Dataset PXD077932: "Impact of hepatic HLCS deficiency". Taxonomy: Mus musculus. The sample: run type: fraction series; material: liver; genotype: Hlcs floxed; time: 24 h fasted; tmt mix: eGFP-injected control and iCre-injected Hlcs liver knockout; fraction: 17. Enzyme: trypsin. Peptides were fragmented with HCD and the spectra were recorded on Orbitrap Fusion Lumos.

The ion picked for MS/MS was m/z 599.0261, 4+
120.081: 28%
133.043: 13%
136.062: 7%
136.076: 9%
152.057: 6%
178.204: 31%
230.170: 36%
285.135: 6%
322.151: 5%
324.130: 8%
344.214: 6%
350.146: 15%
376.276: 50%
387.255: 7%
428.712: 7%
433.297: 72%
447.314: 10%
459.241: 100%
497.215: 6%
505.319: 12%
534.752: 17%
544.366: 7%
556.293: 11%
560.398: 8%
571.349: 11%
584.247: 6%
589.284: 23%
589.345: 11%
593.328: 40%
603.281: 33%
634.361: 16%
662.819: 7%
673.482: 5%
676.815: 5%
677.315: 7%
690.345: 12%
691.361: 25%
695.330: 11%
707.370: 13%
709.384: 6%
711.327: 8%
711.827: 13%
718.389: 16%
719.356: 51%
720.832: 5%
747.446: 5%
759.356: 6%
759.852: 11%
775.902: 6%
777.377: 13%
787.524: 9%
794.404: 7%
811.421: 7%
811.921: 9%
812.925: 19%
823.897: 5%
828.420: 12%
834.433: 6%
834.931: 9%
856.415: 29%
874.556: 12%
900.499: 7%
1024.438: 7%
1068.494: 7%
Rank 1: [TMT6plex]-NDPYHPDHFSC[Carbamidomethyl]SNC[Carbamidomethyl]GK[TMT6plex] [99%]
Mods: a TMT 6/10/11-plex tag on the N-terminus, carbamidomethylation on C11, carbamidomethylation on C14 and a TMT 6/10/11-plex tag on K16; Molecular formula: C96[13C]8H151N27[15N]2O32S2; Theoretical neutral mass: 2392.0730 Da; Intensity explained: 66%; Bond coverage: 13 of 15; Protein match: LIM and senescent cell antigen-like-containing domain protein 2 (Lims2, Q91XD2); Protein's organism: Mus musculus
Explained peaks:
120.081: 28% = immonium F
133.043: 13% = immonium C(cam)
136.062: 7% = unassigned
136.076: 9% = immonium Y
152.057: 6% = unassigned
178.204: 31% = unassigned
230.170: 36% = intact tag
285.135: 6% = internal HF
322.151: 5% = unassigned
324.130: 8% = unassigned
344.214: 6% = b1
350.146: 15% = internal HPD
376.276: 50% = y1
387.255: 7% = unassigned
428.712: 7% = b5^2
433.297: 72% = y2
447.314: 10% = unassigned
459.241: 100% = b2
497.215: 6% = internal PDHF
505.319: 12% = unassigned
534.752: 17% = b7^2
544.366: 7% = unassigned
556.293: 11% = b3
560.398: 8% = unassigned
571.349: 11% = unassigned
584.247: 6% = internal PDHFS
589.284: 23% = unassigned
589.345: 11% = unassigned
593.328: 40% = y3
603.281: 33% = b8^2
634.361: 16% = unassigned
662.819: 7% = unassigned
673.482: 5% = unassigned
676.815: 5% = b9^2
677.315: 7% = b9^2 isotope
690.345: 12% = y4-17
691.361: 25% = a4
695.330: 11% = unassigned
707.370: 13% = y4
709.384: 6% = unassigned
711.327: 8% = b10-18^2
711.827: 13% = unassigned
718.389: 16% = unassigned
719.356: 51% = b4
720.832: 5% = unassigned
747.446: 5% = unassigned
759.356: 6% = unassigned
759.852: 11% = unassigned
775.902: 6% = unassigned
777.377: 13% = y5-17
787.524: 9% = unassigned
794.404: 7% = y5
811.421: 7% = unassigned
811.921: 9% = unassigned
812.925: 19% = unassigned
823.897: 5% = unassigned
828.420: 12% = a5
834.433: 6% = unassigned
834.931: 9% = unassigned
856.415: 29% = b5
874.556: 12% = unassigned
900.499: 7% = unassigned
1024.438: 7% = y7-17
1068.494: 7% = b7